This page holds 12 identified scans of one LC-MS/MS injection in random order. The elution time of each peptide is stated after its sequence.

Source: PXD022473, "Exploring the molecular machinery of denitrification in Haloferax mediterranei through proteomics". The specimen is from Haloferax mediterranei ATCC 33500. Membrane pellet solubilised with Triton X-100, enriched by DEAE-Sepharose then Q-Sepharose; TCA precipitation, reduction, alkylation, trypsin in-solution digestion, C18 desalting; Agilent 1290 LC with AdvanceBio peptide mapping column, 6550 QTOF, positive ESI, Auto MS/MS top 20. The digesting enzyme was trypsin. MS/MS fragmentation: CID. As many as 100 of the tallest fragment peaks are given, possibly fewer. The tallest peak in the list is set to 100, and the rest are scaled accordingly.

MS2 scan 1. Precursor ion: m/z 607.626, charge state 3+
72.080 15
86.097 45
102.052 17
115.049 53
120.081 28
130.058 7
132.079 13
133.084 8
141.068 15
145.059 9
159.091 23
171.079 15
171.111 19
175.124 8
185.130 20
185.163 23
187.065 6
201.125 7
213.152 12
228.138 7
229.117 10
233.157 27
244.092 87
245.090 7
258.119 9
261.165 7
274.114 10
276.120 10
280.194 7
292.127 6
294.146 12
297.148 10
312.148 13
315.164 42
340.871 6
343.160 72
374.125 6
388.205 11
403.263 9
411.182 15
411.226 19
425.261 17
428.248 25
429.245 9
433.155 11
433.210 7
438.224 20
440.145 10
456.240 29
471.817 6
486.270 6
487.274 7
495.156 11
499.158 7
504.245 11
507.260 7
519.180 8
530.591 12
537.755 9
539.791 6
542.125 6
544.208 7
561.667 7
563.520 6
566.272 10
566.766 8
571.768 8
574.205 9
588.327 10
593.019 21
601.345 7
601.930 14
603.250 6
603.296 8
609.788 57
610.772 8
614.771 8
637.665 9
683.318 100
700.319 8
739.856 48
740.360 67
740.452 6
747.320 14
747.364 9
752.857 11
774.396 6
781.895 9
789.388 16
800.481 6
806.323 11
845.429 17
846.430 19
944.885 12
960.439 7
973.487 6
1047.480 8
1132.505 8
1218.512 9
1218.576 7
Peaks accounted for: 425.261 y3+, 588.327 y4+, 774.396 y5+, 845.429 y6+, 537.755 y8++, 566.272 y9++, 1218.576 y10+, 609.788 y10++, 683.318 y11++, 739.856 y12++, 789.388 y13++, 115.049 b2+, 244.092 b3+, 343.160 b4+, 456.240 b5+, 747.364 b8+, 1047.480 b11+, 315.164 a4+, 428.248 a5+, 145.059 SG internal, 229.117 EV internal, 292.127 FSG internal, 72.080 imm V, 86.097 imm L/I, 120.081 imm F, 159.091 imm W, 740.360 y12++ isotope
Best hit: GGEVLFSGNDAWYHLR
Match probability: 99%
Recorded at 78.1 min

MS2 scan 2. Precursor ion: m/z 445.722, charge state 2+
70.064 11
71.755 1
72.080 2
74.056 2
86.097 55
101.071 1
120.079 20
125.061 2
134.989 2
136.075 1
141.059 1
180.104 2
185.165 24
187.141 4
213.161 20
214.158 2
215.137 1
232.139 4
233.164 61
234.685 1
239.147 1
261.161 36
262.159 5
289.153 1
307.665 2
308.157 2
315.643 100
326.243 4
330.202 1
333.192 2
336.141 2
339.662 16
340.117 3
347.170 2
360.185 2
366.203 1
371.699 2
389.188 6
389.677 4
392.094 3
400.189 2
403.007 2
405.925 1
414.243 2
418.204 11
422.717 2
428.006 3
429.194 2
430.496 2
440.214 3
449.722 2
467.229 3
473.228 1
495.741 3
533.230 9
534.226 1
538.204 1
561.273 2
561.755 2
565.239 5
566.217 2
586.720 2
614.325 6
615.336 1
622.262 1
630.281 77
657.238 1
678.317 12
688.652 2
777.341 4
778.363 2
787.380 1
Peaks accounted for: 232.139 y2+, 418.204 y4+, 533.230 y5+, 630.281 y6+, 315.643 y6++, 777.341 y7+, 389.188 y7++, 261.161 b2+, 400.189 y4-H2O+, 233.164 a2+, 70.064 imm P, 86.097 imm L/I, 120.079 imm F
Best hit: IFPDEGGR
Match probability: 90%
Recorded at 28.7 min

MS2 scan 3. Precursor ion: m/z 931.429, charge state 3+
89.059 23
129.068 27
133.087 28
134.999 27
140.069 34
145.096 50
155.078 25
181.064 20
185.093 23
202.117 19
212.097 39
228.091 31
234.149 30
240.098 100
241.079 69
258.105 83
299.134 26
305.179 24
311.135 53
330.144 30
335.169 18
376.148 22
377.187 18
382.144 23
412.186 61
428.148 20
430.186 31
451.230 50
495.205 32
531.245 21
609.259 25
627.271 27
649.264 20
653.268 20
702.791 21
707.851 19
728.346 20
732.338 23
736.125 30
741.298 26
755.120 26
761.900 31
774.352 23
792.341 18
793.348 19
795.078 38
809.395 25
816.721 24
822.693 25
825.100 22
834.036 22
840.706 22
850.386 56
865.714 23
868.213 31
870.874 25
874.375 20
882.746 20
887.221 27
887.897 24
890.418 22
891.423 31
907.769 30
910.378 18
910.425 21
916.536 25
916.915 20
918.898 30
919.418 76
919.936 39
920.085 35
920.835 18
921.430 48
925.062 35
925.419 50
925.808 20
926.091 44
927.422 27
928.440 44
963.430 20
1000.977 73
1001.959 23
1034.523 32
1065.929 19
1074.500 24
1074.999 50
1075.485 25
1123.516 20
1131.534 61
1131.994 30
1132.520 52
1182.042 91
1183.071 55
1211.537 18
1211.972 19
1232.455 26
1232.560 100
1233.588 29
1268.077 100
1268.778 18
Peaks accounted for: 234.149 y2+, 305.179 y3+, 850.386 y8+, 921.430 y9+, 1034.523 y10+, 809.395 y15++, 919.418 y17++, 1000.977 y18++, 1074.500 y19++, 1131.534 y20++, 1182.042 y21++, 1232.560 y22++, 1268.077 y23++, 258.105 b2+, 430.186 b4+, 531.245 b5+, 792.341 b7+, 910.425 y17-H2O++, 240.098 b2-H2O+, 241.079 b2-NH3+, 311.135 b3-H2O+, 412.186 b4-H2O+, 627.271 b6-H2O+, 774.352 b7-H2O+, 870.874 b15-H2O++, 927.422 b16-H2O++, 963.430 b17-NH3++, 925.419 precursor-H2O+++, 1074.999 y19++ isotope
Best hit: EQATTNFYGYRPSENIAGMLDEASK
Match probability: 99%
Recorded at 81.1 min

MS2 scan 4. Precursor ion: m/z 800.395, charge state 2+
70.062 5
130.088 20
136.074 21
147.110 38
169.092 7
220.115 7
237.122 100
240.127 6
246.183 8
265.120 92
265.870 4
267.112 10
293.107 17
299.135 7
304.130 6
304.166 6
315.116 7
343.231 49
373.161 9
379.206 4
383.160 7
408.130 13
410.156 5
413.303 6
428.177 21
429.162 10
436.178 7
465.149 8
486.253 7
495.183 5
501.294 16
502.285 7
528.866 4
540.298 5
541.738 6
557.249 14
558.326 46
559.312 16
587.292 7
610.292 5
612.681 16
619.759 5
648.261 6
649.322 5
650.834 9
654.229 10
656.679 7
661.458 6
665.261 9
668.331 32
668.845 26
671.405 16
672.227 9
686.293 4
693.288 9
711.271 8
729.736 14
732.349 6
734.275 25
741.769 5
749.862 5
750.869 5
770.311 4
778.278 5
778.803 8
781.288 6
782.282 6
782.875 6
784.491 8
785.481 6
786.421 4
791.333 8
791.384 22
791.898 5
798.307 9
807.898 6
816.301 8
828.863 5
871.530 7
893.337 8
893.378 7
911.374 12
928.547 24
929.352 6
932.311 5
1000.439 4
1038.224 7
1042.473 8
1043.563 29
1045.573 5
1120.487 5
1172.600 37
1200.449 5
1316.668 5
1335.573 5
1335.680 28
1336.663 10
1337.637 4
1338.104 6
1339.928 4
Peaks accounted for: 147.110 y1+, 246.183 y2+, 343.231 y3+, 501.294 y5+, 558.326 y6+, 671.405 y7+, 784.491 y8+, 871.530 y9+, 928.547 y10+, 1043.563 y11+, 1172.600 y12+, 1335.680 y13+, 668.331 y13++, 749.862 y14++, 265.120 b2+, 428.177 b3+, 816.301 b7+, 1042.473 b9+, 130.088 y1-NH3+, 654.229 b5-H2O+, 711.271 b6-H2O+, 798.307 b7-H2O+, 911.374 b8-H2O+, 237.122 a2+, 791.384 precursor-H2O++, 791.898 precursor-NH3++, 70.062 imm P, 136.074 imm Y
Best hit: TYYEDGSLLGGTPVK
Match probability: 99%
Recorded at 60.5 min

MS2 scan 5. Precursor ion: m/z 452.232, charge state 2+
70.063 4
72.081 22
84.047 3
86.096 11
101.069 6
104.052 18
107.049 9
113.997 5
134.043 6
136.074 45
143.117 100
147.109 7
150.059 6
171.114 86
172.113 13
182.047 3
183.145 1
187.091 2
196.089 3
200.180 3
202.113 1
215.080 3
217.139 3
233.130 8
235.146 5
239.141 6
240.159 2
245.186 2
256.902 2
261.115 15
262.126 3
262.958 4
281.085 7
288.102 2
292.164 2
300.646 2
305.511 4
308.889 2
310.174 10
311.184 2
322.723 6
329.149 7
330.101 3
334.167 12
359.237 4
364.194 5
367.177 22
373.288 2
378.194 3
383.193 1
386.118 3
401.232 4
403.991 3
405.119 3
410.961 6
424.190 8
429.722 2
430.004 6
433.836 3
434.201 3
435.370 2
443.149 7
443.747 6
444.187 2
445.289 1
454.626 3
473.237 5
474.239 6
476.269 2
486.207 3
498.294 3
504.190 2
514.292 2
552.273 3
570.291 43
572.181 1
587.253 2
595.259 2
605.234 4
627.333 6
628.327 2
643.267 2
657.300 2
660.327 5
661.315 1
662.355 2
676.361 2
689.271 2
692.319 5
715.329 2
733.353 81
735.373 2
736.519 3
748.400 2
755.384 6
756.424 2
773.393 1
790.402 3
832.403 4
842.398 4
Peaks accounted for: 310.174 y2+, 473.237 y3+, 570.291 y4+, 733.353 y5+, 367.177 y5++, 171.114 b2+, 292.164 y2-H2O+, 143.117 a2+, 70.063 imm P, 72.081 imm V, 136.074 imm Y
Best hit: AVYPYYK
Match probability: 85%
Recorded at 34.2 min

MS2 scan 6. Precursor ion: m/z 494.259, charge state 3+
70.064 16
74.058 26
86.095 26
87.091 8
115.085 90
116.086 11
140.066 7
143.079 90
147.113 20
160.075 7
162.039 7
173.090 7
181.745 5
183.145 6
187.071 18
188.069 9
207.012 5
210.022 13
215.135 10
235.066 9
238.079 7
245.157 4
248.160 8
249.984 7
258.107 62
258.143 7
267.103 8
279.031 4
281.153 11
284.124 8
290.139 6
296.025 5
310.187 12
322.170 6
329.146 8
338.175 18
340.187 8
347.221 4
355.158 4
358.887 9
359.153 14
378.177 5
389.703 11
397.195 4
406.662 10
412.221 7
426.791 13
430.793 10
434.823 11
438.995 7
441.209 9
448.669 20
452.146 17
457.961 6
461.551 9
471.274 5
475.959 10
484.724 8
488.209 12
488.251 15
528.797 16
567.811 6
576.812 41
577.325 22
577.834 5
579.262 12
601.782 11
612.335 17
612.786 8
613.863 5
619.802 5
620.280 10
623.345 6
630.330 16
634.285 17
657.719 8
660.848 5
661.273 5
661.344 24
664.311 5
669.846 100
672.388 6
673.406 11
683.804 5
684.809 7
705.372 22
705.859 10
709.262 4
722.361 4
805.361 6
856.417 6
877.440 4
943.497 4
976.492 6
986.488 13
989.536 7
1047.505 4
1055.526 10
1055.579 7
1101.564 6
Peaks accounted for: 147.113 y1+, 248.160 y2+, 1055.579 y9+, 576.812 y10++, 612.335 y11++, 669.846 y12++, 705.372 y13++, 143.079 b2+, 258.107 b3+, 329.146 b4+, 567.811 y10-H2O++, 660.848 y12-H2O++, 661.344 y12-NH3++, 115.085 a2+, 488.251 precursor-H2O+++, 187.071 AD internal, 284.124 DAP internal, 340.187 PIE internal, 355.158 ADAP internal, 70.064 imm P, 86.095 imm L/I
Best hit: AADAPIEHSIEVTK
Match probability: 99%
Recorded at 41.4 min

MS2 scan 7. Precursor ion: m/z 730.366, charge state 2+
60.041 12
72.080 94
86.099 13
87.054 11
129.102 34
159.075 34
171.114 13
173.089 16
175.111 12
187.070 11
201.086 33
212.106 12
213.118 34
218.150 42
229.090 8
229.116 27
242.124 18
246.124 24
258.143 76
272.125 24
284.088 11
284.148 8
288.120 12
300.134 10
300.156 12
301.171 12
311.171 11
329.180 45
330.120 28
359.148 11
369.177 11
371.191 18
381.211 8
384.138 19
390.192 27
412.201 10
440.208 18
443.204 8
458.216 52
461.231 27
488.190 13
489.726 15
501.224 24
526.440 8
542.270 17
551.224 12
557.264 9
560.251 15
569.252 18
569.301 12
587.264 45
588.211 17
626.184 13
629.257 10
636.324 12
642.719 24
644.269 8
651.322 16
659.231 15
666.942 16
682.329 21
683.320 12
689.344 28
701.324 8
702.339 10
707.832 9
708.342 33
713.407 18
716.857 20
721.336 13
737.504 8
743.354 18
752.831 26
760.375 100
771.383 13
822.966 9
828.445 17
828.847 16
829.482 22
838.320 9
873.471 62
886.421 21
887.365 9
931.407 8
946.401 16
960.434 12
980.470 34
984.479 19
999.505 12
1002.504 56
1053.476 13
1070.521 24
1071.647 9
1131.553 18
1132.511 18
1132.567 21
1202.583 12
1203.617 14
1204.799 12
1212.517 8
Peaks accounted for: 218.150 y2+, 390.192 y4+, 461.231 y5+, 689.344 y7+, 760.375 y8+, 873.471 y9+, 1002.504 y10+, 1131.553 y11+, 1202.583 y12+, 651.322 y13++, 159.075 b2+, 258.143 b3+, 329.180 b4+, 458.216 b5+, 587.264 b6+, 771.383 b8+, 886.421 b9+, 999.505 b10+, 1070.521 b11+, 129.102 y1-H2O+, 743.354 y8-NH3+, 984.479 y10-H2O+, 557.264 y11-H2O++, 311.171 b4-H2O+, 440.208 b5-H2O+, 569.252 b6-H2O+, 682.329 b7-H2O+, 187.070 AD internal, 201.086 AE internal, 229.116 DL internal, 371.191 AVAE internal, 72.080 imm V, 86.099 imm L/I
Best hit: SAVAEEIADLAGDAK
Match probability: 99%
Recorded at 74.7 min

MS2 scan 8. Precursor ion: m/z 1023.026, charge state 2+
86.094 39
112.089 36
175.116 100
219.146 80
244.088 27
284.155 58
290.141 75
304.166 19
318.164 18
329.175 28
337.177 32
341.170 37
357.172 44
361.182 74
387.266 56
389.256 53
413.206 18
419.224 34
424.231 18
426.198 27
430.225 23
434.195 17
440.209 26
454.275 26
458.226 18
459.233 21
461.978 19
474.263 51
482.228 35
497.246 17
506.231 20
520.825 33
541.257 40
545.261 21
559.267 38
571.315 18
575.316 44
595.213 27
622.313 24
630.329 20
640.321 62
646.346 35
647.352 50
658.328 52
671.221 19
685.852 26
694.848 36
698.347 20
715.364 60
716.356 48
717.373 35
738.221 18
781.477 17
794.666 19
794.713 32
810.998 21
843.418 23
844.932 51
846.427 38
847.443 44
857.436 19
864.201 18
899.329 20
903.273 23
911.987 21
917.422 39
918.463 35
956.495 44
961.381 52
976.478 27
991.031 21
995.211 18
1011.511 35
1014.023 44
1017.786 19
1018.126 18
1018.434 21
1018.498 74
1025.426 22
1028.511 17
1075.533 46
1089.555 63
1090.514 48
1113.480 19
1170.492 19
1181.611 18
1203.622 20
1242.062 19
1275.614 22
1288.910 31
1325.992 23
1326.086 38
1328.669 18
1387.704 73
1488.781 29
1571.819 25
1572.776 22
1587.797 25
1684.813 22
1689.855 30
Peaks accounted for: 175.116 y1+, 290.141 y2+, 361.182 y3+, 474.263 y4+, 575.316 y5+, 646.346 y6+, 717.373 y7+, 846.427 y8+, 1018.498 y10+, 1089.555 y11+, 1387.704 y14+, 1587.797 y16+, 844.932 y17++, 244.088 b3+, 357.172 b4+, 458.226 b5+, 559.267 b6+, 658.328 b7+, 715.364 b8+, 843.418 b9+, 956.495 b10+, 1328.669 b14+, 1571.819 b17+, 685.852 y14-NH3++, 440.209 b5-H2O+, 541.257 b6-H2O+, 640.321 b7-H2O+, 1181.611 b13-H2O+, 430.225 a5+, 1014.023 precursor-H2O++, 86.094 imm L/I
Best hit: DAGITTVGQLATAEAATLADR
Match probability: 99%
Recorded at 93.2 min

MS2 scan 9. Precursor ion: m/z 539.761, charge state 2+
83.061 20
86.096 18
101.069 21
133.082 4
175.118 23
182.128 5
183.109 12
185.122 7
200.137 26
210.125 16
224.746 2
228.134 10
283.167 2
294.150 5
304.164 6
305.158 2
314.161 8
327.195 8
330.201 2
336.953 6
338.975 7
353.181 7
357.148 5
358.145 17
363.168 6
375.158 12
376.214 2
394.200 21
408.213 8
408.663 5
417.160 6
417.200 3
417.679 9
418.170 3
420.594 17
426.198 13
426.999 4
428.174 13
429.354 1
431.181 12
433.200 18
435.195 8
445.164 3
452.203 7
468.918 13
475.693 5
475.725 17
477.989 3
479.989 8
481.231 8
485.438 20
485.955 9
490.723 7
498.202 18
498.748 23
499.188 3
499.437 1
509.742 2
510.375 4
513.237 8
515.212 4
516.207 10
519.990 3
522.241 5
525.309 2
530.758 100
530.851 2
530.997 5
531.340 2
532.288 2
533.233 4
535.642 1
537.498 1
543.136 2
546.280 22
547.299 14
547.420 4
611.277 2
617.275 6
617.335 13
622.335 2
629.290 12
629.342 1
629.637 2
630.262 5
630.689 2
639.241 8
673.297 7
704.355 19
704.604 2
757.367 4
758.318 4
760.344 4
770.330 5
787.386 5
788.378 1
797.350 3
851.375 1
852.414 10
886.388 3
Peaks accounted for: 175.118 y1+, 304.164 y2+, 433.200 y3+, 546.280 y4+, 617.335 y5+, 704.355 y6+, 851.375 y7+, 426.198 y7++, 475.725 y8++, 228.134 b2+, 533.233 b5+, 787.386 y7-CH4SO+, 394.200 y7-CH4SO++, 417.200 y7-H2O++, 417.679 y7-NH3++, 210.125 b2-H2O+, 358.145 b3-NH3+, 445.164 b4-NH3+, 516.207 b5-NH3+, 629.290 b6-NH3+, 757.367 b7-H2O+, 886.388 b8-H2O+, 101.069 a1+, 200.137 a2+, 530.758 precursor-H2O++, 86.096 imm L/I
Best hit: QVM[Oxidation]SALEER
Match probability: 99%
Recorded at 21.9 min

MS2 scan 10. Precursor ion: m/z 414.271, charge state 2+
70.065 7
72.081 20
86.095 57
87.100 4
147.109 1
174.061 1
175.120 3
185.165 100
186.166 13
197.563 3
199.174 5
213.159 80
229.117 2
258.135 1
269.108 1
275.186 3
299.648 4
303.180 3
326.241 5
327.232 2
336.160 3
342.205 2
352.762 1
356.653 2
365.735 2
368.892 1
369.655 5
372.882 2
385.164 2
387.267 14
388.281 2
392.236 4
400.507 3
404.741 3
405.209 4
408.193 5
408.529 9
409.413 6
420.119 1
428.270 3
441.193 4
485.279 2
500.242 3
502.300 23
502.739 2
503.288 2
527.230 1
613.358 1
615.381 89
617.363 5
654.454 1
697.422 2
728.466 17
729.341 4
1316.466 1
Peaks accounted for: 175.120 y1+, 387.267 y3+, 502.300 y4+, 615.381 y5+, 728.466 y6+, 213.159 b2+, 326.241 b3+, 485.279 y4-NH3+, 185.165 a2+, 229.117 ID internal, 72.081 imm V, 86.095 imm L/I
Best hit: VIIDLVR
Match probability: 98%
Recorded at 61.7 min

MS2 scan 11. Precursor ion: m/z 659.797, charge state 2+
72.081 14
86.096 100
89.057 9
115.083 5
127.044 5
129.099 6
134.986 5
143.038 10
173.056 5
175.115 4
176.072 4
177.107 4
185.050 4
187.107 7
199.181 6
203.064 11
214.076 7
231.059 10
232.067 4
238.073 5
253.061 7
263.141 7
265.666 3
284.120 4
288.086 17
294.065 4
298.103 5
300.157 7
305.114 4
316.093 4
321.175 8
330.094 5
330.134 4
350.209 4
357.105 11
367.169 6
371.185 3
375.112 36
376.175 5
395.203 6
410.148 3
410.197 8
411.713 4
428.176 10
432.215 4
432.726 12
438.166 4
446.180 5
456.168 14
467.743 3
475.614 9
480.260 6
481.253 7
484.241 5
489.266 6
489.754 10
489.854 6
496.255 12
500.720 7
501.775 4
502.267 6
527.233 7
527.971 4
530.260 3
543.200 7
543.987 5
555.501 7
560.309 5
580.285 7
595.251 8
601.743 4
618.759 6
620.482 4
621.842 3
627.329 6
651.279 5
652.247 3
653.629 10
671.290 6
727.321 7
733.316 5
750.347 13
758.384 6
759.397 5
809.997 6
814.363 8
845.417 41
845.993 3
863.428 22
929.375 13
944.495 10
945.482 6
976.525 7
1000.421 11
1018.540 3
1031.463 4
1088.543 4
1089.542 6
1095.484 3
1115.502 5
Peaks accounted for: 395.203 y3+, 496.255 y4+, 758.384 y6+, 845.417 y7+, 944.495 y8+, 1088.543 y10+, 231.059 b2+, 288.086 b3+, 375.112 b4+, 371.185 y6-NH3++, 357.105 b4-H2O+, 456.168 b5-H2O+, 543.200 b6-H2O+, 203.064 a2+, 651.279 precursor-NH3++, 72.081 imm V
Best hit: DDGSVSVYTGYR
Match probability: 99%
Further peaks fit a co-eluting peptide: LVHDNGNIIADSGEGYSSK [z=3] - 321.175 y3+, 484.241 y4+, 814.363 y8+, 976.525 b9+, 1000.421 y10+
Recorded at 40.6 min

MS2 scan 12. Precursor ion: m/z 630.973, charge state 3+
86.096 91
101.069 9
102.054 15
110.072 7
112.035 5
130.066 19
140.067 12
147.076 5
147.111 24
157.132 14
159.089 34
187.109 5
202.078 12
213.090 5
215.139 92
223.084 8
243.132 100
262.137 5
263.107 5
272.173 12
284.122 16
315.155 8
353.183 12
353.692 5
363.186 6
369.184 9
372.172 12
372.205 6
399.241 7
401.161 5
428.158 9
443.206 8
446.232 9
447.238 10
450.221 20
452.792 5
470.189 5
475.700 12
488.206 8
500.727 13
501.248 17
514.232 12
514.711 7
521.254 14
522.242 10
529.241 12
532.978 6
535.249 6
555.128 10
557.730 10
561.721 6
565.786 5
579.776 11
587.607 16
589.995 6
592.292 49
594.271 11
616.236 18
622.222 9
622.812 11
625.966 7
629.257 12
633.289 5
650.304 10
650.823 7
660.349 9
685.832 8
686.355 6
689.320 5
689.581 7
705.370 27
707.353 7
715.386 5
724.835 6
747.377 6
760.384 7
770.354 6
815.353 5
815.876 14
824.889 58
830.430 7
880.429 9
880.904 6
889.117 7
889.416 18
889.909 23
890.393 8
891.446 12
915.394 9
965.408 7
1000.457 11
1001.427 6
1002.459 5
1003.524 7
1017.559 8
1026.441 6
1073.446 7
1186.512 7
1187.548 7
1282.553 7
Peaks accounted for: 147.111 y1+, 262.137 y2+, 363.186 y3+, 450.221 y4+, 521.254 y5+, 592.292 y6+, 705.370 y7+, 891.446 y8+, 446.232 y8++, 689.320 y12++, 760.384 y14++, 824.889 y15++, 889.416 y16++, 243.132 b2+, 372.172 b3+, 443.206 b4+, 1000.457 b9+, 500.727 b9++, 1186.512 b10+, 650.304 b11++, 685.832 b12++, 815.876 y15-H2O++, 880.904 y16-NH3++, 215.139 a2+, 401.161 EEAA internal, 86.096 imm L/I, 102.054 imm E, 159.089 imm W
Best hit: IEEAAKDNEWLAASTDK
Match probability: 99%
Recorded at 46.5 min